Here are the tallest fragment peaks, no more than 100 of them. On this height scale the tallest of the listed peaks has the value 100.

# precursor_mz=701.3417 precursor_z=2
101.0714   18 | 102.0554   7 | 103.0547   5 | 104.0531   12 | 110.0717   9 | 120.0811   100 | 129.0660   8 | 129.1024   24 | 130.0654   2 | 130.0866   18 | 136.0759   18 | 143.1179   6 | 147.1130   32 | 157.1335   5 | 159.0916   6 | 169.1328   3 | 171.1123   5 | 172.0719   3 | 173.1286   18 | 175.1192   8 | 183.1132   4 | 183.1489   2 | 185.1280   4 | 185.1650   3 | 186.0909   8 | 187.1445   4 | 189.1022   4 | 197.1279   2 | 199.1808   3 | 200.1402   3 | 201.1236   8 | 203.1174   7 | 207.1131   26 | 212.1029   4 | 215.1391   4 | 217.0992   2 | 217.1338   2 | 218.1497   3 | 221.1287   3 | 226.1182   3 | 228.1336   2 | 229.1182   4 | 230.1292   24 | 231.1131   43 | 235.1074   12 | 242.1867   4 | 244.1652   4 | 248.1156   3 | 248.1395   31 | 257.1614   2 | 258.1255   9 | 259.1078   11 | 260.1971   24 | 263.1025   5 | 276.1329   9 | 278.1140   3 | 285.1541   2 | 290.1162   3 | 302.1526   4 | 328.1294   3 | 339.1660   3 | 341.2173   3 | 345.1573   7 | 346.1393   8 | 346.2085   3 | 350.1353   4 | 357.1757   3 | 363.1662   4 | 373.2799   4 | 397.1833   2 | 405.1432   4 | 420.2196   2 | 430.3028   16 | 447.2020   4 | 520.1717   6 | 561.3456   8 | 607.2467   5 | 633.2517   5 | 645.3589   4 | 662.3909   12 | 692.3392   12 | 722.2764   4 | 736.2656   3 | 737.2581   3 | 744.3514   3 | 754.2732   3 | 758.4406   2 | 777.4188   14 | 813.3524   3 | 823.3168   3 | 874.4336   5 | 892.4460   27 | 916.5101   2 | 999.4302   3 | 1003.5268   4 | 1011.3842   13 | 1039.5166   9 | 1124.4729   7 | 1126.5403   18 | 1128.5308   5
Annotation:
ion	m/z
y1 +K	147.1130
y2 +L	260.1971
y3 +I	373.2799
y4 +G	430.3028
y5 +M	561.3456
y6 +T	662.3909
y7 +D	777.4188
y8 +D	892.4460
y9 +F	1039.5166
y10 +S	1126.5403
b2 +QF	276.1329
b3 +S	363.1662
y1-H2O	129.1024
y1-NH3	130.0866
y2-H2O	242.1867
y6-NH3	645.3589
y8-H2O	874.4336
b2-H2O	258.1255
b2-NH3	259.1078
b3-H2O	345.1573
b3-NH3	346.1393
b5-H2O	607.2467
b6-H2O	722.2764
b9-H2O	1011.3842
b10-H2O	1124.4729
a1	101.0714
a2	248.1395
precursor-H2O++	692.3392
int GI-CO	143.1179
int GI	171.1123
int FS-CO	207.1131
int FS-H2O	217.0992
int FS	235.1074
int FD	263.1025
int TMG	290.1162
int MGI	302.1526
int SFD	350.1353
int DTMG	405.1432
imm M	104.0531
imm F	120.0811
Match: QFSFDDTMGILK [99%]
PTMs: none; Monoisotopic mass: 1400.6646 Da; Precursor mass error: +3.0 ppm; Backbone bonds with an ion: 10 of 11; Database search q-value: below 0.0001; Measured neutral mass: 1400.669 Da

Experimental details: Proteins were digested with trypsin. For these spectra the fragmentation method was HCD.